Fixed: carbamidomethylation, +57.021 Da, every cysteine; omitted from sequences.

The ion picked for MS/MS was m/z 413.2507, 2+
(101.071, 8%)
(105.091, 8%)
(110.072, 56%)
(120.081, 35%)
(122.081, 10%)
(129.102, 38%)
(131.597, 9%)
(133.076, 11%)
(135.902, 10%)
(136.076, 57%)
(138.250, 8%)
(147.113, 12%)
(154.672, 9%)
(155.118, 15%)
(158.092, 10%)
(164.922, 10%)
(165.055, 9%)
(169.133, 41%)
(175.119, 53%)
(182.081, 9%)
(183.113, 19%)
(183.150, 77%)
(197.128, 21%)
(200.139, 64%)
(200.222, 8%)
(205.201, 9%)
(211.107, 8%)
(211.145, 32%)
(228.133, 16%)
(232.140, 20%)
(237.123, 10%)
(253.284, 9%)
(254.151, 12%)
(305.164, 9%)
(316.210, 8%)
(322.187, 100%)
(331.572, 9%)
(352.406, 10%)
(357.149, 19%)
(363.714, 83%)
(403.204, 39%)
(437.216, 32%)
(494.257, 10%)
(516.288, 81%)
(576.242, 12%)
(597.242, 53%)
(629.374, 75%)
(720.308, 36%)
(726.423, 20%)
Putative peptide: VPLLNNR
Conf.: probable
Lower-ranked matches: n/a
Modified residues: none; Chemical formula: C36H64N12O10; Theoretical neutral mass: 824.4868 Da; Error: +0.0 ppm; Share of listed intensity explained: 32%; Backbone bonds with an ion: 5 of 6; Observed mass: 824.487 Da
Fragment ions:
175.119	y1
403.204	y3
516.288	y4
629.374	y5
726.423	y6
363.714	y6(2+)
197.128	b2
158.092	y1-17
169.133	a2

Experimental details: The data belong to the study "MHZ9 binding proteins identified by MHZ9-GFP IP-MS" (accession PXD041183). Derived from Oryza sativa. The study identifies proteins that bind the rice protein MHZ9 by immunoprecipitation and mass spectrometry. Ethylene-treated etiolated seedlings expressing GFP-MHZ9 were to be compared with wild-type seedlings as negative control. Seedlings treated with ethylene, proteins extracted in NP-40 IP buffer, GFP-Trap bead immunoprecipitation, elution in SDS loading buffer; LC-MS/MS on a Q Exactive. The sample: material: etiolated seedlings; treatment: ethylene; dose: 10 μL/L; time: 8 h ethylene, 2-day-old seedlings; extract: GFP-Trap immunoprecipitation. Proteins were proteolysed with trypsin. Mass spectrometer: Q Exactive.